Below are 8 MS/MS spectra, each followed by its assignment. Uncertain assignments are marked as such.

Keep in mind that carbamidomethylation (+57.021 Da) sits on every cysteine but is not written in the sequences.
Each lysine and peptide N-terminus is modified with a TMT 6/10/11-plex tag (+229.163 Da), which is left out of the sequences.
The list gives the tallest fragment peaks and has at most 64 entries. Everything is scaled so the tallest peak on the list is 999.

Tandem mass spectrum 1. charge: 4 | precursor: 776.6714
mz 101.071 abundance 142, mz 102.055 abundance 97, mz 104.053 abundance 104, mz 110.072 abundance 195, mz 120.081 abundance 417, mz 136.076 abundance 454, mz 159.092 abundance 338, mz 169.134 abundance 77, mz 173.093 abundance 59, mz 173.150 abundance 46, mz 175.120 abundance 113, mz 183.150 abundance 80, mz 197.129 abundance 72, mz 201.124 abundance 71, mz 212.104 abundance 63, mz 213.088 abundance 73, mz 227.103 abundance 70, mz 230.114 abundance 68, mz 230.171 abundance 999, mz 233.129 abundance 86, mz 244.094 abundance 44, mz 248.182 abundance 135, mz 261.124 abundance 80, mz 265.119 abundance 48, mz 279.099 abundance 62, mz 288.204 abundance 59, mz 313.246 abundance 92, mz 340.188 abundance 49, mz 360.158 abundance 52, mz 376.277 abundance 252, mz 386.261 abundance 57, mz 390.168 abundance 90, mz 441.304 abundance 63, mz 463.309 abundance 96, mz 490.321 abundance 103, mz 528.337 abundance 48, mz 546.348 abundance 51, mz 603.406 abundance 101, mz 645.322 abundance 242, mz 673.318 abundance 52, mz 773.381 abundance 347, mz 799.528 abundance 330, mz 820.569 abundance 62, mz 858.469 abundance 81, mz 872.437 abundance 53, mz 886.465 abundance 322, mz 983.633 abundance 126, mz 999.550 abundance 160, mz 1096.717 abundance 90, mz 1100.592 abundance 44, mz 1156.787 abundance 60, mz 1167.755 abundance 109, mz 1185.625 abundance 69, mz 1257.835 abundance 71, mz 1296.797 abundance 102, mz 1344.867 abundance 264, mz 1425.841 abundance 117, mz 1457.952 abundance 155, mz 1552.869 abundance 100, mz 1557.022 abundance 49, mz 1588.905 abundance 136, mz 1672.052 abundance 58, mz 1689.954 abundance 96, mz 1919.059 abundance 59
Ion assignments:
mz,ion
101.071,immonium Q
102.055,immonium E
136.076,immonium Y
159.092,immonium W
230.171,whole tag
376.277,y1
463.309,y2
645.322,b4
773.381,b5
820.569,y3
858.469,a6
886.465,b6
983.633,y4
999.550,b7
1096.717,y5
1167.755,y6
1185.625,b8
1296.797,y7
1425.841,y8
1588.905,y9
1689.954,y10
1919.059,y12
Candidates, best first: {"GWGDQLIWTQTYEEALYKSK": "confident, 99%"}
Backbone bonds with an ion: 15 of 19; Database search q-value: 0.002; From protein: Anterior gradient protein 2 homolog (AGR2, O95994); Protein positions: 47-66; Neutral mass: 3102.656 Da

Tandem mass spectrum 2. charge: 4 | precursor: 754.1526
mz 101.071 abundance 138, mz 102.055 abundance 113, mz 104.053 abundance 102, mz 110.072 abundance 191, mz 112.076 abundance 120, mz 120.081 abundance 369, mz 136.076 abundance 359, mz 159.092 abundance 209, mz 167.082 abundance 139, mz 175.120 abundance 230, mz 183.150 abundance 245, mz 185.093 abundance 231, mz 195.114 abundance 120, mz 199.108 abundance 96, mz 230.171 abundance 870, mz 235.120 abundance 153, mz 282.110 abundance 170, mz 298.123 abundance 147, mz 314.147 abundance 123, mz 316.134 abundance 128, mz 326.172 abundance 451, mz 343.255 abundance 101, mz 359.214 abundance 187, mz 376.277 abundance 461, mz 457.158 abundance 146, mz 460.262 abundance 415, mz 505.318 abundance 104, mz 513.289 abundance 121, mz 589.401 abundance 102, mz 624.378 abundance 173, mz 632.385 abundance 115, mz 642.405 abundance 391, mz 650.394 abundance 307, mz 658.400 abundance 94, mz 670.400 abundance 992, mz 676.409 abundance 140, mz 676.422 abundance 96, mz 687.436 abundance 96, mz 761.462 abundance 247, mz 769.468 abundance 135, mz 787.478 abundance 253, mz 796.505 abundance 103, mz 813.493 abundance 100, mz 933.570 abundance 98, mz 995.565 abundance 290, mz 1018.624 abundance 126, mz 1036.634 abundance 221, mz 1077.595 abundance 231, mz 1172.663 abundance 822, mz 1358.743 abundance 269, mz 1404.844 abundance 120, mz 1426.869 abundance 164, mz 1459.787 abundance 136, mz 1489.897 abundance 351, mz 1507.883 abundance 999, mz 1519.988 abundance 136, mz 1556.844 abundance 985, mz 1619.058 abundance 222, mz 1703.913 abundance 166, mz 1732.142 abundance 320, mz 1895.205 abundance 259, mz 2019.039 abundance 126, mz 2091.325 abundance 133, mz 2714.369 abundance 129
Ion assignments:
mz,ion
101.071,immonium Q
102.055,immonium E
104.053,immonium M
120.081,immonium F
159.092,immonium W
175.120,y1
230.171,whole tag
298.123,int PSM-H2O
316.134,int PSM
326.172,int PID
359.214,b1
460.262,b2
642.405,a4
670.400,b4
995.565,b7
1172.663,y8
1358.743,y9
1459.787,y10
1556.844,y11
1703.913,y12
2019.039,y15
Candidates, best first: {"ETPLPIDPSMFPTWPAKSEQQR": "probable, 90%"}
Backbone bonds with an ion: 10 of 21; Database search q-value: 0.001; Neutral mass: 3012.581 Da

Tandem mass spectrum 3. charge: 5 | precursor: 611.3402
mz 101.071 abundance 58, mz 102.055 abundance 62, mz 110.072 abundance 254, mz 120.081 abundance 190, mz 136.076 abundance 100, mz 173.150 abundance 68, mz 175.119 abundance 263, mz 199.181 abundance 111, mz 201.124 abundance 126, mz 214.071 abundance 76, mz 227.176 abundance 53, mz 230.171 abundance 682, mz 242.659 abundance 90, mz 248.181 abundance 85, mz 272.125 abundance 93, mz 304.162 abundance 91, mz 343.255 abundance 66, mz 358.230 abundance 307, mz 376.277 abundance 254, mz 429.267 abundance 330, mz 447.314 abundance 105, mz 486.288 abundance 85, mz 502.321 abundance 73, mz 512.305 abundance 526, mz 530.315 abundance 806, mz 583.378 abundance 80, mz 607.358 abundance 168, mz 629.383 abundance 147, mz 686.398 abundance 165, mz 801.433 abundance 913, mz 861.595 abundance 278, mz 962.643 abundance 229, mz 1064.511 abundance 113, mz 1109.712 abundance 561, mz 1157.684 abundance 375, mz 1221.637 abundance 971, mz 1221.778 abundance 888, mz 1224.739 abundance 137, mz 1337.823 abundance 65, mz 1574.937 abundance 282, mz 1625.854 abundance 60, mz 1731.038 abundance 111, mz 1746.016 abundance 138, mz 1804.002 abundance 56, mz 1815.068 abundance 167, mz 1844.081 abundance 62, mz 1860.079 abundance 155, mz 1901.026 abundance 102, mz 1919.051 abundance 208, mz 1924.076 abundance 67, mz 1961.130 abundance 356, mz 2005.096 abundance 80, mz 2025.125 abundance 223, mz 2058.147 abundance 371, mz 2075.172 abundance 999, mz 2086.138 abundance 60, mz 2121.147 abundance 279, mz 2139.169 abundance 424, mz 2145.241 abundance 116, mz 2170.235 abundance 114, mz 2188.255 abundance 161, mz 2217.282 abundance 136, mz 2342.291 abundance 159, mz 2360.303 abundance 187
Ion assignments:
mz,ion
101.071,immonium Q
102.055,immonium E
120.081,immonium F
201.124,int TV
230.171,whole tag
272.125,int VGD
358.230,b1
376.277,y1
429.267,b2
447.314,y2
502.321,a3
512.305,b3-H2O
530.315,b3
629.383,b4
801.433,b6
861.595,y4
962.643,y5
1109.712,y6
1224.739,y7
1337.823,y8
1574.937,y11-CH4SO
1731.038,y12-CH4SO
1860.079,y13-CH4SO
1924.076,y13
1961.130,y14-CH4SO
2025.125,y14
2075.172,y15-CH4SO
2121.147,y15-H2O
2139.169,y15
2188.255,y16-CH4SO
2360.303,y18-CH4SO
Candidates, best first: {"QATVGDINTERPGM[Oxidation]LDFTGKAK": "probable, 95%"}
Backbone bonds with an ion: 15 of 21; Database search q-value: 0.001; From protein: Acyl-CoA-binding protein (DBI, P07108); Protein positions: 34-55; Neutral mass: 3051.665 Da

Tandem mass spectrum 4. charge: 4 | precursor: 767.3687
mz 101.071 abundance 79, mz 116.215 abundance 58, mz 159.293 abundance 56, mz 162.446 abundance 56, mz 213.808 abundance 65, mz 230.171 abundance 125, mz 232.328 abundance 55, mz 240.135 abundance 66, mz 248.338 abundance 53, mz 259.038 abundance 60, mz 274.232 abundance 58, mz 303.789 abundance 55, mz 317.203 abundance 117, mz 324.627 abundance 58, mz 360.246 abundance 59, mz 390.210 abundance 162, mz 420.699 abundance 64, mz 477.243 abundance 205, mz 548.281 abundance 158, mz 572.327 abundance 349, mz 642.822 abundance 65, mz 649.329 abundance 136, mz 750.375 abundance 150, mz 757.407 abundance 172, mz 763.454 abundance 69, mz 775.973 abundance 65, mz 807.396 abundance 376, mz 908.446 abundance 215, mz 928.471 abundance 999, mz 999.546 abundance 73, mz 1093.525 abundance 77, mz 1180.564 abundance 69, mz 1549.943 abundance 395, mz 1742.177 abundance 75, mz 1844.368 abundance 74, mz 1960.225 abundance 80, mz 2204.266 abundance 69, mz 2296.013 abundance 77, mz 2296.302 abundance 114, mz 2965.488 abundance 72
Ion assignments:
mz,ion
101.071,immonium Q
230.171,whole tag
317.203,b1
360.246,a2
390.210,y4
477.243,y5
548.281,y6
572.327,b4
649.329,y7
750.375,y8
757.407,b6
807.396,y9
908.446,y10
928.471,b8
1093.525,y13
1180.564,y14
Candidates, best first: {"SAPSGQNGVGSLSGQADGSSGGATGTTASGTGR": "probable, 90%"}
Backbone bonds with an ion: 13 of 32; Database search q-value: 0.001; From protein: Forkhead box protein P4 (FOXP4, Q8IVH2); Protein positions: 12-44; Neutral mass: 3065.446 Da

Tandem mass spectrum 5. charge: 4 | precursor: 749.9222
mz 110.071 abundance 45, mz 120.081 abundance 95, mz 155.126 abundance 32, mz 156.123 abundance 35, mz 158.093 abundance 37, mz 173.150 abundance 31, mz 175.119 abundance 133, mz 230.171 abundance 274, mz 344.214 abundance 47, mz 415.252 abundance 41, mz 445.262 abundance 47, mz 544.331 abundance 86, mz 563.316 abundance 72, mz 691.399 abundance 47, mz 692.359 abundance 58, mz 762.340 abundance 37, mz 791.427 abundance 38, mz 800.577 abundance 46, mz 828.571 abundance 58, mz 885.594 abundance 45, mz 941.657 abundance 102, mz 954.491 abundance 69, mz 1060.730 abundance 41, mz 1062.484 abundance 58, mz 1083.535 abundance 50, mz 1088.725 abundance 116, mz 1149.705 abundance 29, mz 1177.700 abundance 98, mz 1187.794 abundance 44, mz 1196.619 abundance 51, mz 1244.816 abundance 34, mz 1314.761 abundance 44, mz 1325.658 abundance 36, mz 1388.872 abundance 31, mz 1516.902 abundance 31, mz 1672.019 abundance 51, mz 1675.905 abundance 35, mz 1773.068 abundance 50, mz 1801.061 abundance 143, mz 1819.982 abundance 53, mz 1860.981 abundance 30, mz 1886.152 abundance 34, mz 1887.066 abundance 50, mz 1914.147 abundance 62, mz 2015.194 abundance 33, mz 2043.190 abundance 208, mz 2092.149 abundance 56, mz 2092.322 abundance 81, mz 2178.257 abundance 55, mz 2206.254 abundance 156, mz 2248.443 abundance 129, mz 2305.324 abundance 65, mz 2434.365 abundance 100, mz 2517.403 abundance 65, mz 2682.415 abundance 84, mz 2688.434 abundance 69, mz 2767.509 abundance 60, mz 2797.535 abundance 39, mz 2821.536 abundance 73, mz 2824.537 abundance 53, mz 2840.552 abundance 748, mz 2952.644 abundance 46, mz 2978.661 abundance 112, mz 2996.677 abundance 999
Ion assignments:
mz,ion
110.071,immonium H
158.093,y1-NH3
175.119,y1
230.171,whole tag
344.214,b1
415.252,b2
563.316,y5
692.359,y6
791.427,y7
885.594,b4
954.491,y8
1083.535,y9
1149.705,a6
1177.700,b6
1196.619,y10
1314.761,b7
1325.658,y11
1672.019,b8
1773.068,a9
1801.061,b9
1819.982,y13
1886.152,a10
1914.147,b10
2015.194,a11
2043.190,b11
2178.257,a12
2206.254,b12
2305.324,b13
2434.365,b14
2517.403,b15-H2O
2996.677,precursor
Candidates, best first: {"NALKYEHKEIEYVETVTSR": "confident, 99%"}
Backbone bonds with an ion: 13 of 18; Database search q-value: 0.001; From protein: BAR/IMD domain-containing adapter protein 2-like 1 (BAIAP2L1, Q9UHR4); Protein positions: 152-170; Neutral mass: 2995.660 Da

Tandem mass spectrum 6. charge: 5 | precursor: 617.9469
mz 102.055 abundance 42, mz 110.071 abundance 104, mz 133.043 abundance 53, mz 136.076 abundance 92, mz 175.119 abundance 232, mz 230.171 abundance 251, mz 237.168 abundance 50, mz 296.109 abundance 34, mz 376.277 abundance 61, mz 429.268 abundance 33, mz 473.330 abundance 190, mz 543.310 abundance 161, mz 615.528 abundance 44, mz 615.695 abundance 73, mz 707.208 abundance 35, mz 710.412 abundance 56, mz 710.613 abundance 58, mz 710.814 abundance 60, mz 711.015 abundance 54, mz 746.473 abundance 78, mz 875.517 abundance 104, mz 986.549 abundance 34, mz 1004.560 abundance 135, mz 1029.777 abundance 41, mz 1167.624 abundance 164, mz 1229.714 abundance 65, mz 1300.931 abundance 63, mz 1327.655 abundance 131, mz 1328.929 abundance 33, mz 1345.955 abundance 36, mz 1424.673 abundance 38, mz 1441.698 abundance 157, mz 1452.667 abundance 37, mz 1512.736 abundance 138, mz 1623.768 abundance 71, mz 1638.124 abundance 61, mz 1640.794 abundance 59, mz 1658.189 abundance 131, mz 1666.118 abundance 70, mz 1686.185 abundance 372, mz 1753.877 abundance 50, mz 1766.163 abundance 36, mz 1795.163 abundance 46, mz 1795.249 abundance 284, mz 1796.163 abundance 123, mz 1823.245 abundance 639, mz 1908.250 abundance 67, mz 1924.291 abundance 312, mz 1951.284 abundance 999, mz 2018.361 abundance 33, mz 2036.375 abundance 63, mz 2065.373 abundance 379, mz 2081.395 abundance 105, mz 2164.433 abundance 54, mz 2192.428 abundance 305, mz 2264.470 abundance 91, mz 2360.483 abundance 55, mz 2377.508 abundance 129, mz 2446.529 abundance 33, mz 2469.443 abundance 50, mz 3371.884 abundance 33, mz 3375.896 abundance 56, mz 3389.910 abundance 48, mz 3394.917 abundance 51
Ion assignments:
mz,ion
102.055,immonium E
110.071,immonium H
133.043,immonium C(cam)
230.171,whole tag
237.168,y2^2+
376.277,y1
429.268,b3
473.330,y2
543.310,b4
Candidates, best first: {"AAGNPGSLAAPIDHKPCSAPLEPK": "possible, 60%"}
Neutral mass: 3084.698 Da

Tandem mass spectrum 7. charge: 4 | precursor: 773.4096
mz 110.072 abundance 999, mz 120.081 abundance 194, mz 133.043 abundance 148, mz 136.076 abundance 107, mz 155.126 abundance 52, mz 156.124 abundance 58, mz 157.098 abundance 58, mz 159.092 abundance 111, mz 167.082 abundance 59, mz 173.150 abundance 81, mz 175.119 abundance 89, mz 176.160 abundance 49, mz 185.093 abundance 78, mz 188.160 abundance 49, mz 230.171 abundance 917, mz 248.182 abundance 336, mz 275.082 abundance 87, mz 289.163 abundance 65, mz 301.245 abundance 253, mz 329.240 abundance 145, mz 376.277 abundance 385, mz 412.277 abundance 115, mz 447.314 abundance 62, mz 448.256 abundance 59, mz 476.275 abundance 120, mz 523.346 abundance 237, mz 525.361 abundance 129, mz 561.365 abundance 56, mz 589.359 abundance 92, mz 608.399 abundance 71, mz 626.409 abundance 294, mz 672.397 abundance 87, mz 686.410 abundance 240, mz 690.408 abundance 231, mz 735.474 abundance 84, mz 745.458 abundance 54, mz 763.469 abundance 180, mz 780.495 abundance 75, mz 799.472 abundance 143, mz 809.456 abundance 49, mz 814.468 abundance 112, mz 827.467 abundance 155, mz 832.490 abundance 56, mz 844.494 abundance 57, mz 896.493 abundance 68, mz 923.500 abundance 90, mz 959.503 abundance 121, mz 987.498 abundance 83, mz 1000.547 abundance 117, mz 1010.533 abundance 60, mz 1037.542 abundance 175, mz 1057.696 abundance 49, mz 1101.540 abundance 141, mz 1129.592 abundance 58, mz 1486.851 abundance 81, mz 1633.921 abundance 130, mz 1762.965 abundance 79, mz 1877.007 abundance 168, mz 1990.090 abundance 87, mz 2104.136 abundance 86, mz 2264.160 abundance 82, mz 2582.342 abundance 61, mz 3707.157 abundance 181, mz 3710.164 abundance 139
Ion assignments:
mz,ion
110.072,immonium H
120.081,immonium F
133.043,immonium C(cam)
136.076,immonium Y
159.092,immonium W
230.171,whole tag
275.082,int CN
301.245,a1
329.240,b1
376.277,y1
412.277,b2-CH4SO
476.275,b2
523.346,y2
525.361,b3-CH4SO
561.365,a3
589.359,b3
626.409,b4-CH4SO
672.397,b4-H2O
686.410,y3
690.408,b4
763.469,b5-CH4SO
799.472,a5
809.456,b5-H2O
814.468,y4
827.467,b5
923.500,b6-CH4SO
959.503,a6
987.498,b6
1000.547,y5
1037.542,b7-CH4SO
1101.540,b7
1129.592,y6
1486.851,y7
1633.921,y8
1762.965,y9
1877.007,y10
1990.090,y11
2104.136,y12
2264.160,y13
Candidates, best first: {"VM[Oxidation]ITHCNLNEFKEWQYFK": "confident, 99%"}
Backbone bonds with an ion: 17 of 17; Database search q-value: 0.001; From protein: N-acetylgalactosaminyltransferase 7 (GALNT7, Q86SF2); Protein positions: 595-612; Neutral mass: 3089.609 Da

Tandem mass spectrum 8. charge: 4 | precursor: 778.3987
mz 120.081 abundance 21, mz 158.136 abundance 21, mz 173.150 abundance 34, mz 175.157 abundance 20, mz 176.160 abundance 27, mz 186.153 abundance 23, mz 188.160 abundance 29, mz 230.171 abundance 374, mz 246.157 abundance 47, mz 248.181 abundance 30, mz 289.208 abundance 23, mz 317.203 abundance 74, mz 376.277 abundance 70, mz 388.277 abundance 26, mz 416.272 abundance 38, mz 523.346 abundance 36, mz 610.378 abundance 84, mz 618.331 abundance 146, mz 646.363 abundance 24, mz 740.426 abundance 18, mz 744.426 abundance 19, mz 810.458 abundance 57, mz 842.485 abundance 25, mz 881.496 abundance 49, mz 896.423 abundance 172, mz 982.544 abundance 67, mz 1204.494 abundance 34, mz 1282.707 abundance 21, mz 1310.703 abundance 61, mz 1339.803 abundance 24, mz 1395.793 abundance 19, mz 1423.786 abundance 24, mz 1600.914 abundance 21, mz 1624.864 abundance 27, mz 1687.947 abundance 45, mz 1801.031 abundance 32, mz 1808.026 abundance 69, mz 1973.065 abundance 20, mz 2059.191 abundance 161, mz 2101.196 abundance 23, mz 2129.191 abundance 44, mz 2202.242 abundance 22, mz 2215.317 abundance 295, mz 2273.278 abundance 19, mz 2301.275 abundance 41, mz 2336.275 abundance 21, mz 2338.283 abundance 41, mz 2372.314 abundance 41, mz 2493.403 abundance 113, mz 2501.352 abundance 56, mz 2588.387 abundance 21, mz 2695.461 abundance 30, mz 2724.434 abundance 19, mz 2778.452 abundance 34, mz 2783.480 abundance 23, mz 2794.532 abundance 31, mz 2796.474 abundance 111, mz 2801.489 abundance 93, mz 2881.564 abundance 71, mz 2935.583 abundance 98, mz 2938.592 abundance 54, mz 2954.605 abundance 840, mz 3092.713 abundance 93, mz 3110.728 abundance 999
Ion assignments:
mz,ion
120.081,immonium F
230.171,whole tag
246.157,y2
646.363,b4
842.485,b6-H2O
1204.494,y11
1808.026,b12
Candidates, best first: {"TEVSLTLTNKFDVPGDENAEMDAR": "possible, 60%"}
Neutral mass: 3109.566 Da

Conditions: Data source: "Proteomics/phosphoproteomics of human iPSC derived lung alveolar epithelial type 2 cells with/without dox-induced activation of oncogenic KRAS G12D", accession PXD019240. The sample was sourced from Homo sapiens. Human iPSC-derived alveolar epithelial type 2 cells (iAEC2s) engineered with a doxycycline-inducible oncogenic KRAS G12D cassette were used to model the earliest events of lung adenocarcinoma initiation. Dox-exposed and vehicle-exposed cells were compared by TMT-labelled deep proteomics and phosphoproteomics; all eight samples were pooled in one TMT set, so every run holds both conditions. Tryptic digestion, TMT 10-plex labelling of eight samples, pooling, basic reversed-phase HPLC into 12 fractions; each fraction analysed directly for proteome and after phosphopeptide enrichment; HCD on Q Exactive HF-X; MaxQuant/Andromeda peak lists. The digesting enzyme was trypsin. The mass spectrometer used for acquisition was Q Exactive HF-X. Processing: isotope clusters collapsed and converted to charge 1; other peaks left as measured.